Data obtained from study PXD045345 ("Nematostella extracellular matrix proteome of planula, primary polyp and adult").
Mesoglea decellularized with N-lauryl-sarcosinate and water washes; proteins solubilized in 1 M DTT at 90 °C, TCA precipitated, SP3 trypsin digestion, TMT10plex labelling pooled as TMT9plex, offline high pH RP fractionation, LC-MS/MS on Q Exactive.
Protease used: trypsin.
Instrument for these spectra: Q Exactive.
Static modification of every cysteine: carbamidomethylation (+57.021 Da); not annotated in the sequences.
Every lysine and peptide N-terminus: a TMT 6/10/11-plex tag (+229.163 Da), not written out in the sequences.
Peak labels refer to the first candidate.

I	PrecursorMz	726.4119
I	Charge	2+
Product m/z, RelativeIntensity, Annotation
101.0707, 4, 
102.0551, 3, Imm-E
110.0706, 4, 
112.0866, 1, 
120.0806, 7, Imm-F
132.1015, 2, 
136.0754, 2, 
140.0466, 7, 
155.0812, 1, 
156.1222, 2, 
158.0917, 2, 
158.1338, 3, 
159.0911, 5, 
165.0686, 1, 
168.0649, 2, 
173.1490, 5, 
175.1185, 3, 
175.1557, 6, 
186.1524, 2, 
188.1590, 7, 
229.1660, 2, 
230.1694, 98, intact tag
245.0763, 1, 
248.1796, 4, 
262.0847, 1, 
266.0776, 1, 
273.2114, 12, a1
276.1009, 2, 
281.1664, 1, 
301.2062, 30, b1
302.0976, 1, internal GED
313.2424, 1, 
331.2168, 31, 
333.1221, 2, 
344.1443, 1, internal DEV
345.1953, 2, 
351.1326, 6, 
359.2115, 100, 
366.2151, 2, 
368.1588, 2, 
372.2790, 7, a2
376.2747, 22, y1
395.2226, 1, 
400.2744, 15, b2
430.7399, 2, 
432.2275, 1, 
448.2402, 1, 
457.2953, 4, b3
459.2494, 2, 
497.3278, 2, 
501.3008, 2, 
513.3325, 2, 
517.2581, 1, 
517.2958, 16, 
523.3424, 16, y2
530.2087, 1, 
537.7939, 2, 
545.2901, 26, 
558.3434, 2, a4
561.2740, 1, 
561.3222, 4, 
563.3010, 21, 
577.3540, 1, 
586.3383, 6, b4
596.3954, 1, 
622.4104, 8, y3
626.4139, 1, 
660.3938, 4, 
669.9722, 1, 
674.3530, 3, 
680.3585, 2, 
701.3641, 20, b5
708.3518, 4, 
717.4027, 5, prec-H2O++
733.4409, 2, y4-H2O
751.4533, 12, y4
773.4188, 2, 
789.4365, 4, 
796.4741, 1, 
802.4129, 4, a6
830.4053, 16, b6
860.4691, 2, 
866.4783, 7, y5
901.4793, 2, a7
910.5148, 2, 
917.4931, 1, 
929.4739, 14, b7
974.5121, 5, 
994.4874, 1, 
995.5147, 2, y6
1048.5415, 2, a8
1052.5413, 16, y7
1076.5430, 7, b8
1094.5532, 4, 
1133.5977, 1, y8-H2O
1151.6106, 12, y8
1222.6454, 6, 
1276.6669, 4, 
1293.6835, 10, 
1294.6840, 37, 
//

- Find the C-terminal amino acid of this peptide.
  K, lysine.

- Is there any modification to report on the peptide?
  Negative.

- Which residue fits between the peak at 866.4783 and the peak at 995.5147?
  The gap equals 129.0364 and corresponds to glutamate (E), which has a residue mass of 129.0426.

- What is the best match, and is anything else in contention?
  AVGEDEVFK (very strong)

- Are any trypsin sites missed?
  No missed sites.

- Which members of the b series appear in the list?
  b1, b2, b3, b4, b5, b6, b7 and b8.